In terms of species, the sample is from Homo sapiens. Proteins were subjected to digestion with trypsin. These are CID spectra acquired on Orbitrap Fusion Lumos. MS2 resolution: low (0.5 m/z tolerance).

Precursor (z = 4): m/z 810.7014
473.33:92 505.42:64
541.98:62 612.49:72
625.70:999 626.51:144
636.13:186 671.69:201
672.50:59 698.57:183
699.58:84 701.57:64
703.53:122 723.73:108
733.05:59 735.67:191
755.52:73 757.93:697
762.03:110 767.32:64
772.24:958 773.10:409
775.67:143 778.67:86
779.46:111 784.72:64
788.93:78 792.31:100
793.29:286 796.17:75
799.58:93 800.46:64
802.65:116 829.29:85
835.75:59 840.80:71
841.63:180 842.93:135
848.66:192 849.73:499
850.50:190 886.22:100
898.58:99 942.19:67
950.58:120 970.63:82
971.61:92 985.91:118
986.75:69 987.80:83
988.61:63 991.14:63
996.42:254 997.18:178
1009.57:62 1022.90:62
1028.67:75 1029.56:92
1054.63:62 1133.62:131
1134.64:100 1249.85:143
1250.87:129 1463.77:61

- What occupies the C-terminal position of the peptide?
  K, lysine.

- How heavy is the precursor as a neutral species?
  3238.776 Da, calculated as (m/z − 1.00728) × 4.

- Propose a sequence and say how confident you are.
  [+229.1629]-DAPAESVAYHAQNNPPVPPK[+229.1629]PQPK[+229.1629]
Match confidence: secure, 99%

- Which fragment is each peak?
  y2 (473.33), y4 (698.57), y7 (1249.85), y7++ (625.70), y9++ (723.73), y10++ (772.24), y11++ (829.29), y12++ (886.22), y14++ (985.91), y16+++ (757.93), b8 (970.63), b9 (1133.62), b10++ (636.13), b11++ (671.69), b12++ (735.67), b13++ (792.31), b14++ (849.73), b17++ (996.42), y4 13C (699.58), b9 13C (1134.64), y7 13C (1250.87)

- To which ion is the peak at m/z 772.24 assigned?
  m/z 772.24 is labelled y10++, which refers to the last 10 residues (PPVPPKPQPK), charge 2+.